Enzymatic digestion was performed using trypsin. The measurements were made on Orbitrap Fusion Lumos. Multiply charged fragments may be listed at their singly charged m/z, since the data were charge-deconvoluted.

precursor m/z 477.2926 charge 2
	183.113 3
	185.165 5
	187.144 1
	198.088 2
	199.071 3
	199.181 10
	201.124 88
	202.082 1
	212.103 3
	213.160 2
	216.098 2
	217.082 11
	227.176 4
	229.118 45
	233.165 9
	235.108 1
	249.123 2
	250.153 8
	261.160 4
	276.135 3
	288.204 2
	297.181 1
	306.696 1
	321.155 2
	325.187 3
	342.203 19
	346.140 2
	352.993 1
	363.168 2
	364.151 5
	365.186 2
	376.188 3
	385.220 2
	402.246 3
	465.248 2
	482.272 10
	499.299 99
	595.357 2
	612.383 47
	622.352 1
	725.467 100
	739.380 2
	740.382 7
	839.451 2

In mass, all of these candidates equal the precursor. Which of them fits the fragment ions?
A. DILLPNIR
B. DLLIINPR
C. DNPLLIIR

The answer is A.

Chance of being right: 99%
Annotated peaks: 725.47 (y6) | 499.30 (y4) | 201.12 (a2) | 612.38 (y5) | 229.12 (b2) | 342.20 (b3) | 482.27 (y4-17) | 199.18 (internal IL-28) | 250.15 (y4^2) | 227.18 (internal IL) | 212.10 (internal PN) | 325.19 (internal LPN) | 402.25 (y3) | 288.20 (y2) | 595.36 (y5-17) | 385.22 (y3-17) | 306.70 (y5^2)